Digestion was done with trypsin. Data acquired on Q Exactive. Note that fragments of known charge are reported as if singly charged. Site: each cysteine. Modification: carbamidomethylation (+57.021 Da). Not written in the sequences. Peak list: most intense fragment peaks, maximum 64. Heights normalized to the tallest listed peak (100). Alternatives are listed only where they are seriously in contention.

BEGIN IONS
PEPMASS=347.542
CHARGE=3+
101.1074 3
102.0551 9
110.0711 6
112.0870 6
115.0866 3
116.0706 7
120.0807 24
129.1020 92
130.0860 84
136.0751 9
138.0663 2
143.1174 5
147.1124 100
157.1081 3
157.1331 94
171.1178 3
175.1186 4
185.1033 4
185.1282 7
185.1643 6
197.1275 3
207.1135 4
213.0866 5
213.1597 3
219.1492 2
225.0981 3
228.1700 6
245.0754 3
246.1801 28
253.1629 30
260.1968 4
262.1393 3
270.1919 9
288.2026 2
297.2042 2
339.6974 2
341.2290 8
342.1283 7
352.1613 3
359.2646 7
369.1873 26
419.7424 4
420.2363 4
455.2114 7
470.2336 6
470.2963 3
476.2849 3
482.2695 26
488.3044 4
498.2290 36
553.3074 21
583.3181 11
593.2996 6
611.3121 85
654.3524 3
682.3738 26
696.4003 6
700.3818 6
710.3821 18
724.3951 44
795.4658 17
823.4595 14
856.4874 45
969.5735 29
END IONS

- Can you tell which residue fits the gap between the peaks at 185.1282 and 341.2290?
  A difference of 156.1008 is observed; it matches arginine (R), residue mass 156.1011.

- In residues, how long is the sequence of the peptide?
  It has 9 residues.

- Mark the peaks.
  147.1124 = y1 +K, 246.1801 = y2 +V, 359.2646 = y3 +L, 488.3044 = y4 +E, 700.3818 = y6 +PD, 856.4874 = y7 +R, 969.5735 = y8 +I, 185.1282 = b2 +AI, 341.2290 = b3 +R, 171.1178 = b3^2, 553.3074 = b5 +PD, 129.1020 = y1-18, 130.0860 = y1-17, 228.1700 = y2-18, 470.2963 = y4-18, 682.3738 = y6-18, 419.7424 = y7-18^2, 420.2363 = y7-17^2, 476.2849 = y8-18^2, 157.1331 = a2, 185.1643 = internal LV-28, 213.0866 = internal PD, 213.1597 = internal LV, 245.0754 = internal DE, 270.1919 = internal IR, 342.1283 = internal PDE, 369.1873 = internal RPD, 455.2114 = internal PDEL, 482.2695 = internal IRPD, 498.2290 = internal RPDE, 101.1074 = K immonium, 102.0551 = E immonium, 112.0870 = R-17 immonium

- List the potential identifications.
  #1 AIRPDELVK - very strong, 99%

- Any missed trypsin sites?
  No missed sites.

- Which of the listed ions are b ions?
  b2, b3 and b5.

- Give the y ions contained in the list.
  y1, y2, y3, y4, y6, y7 and y8.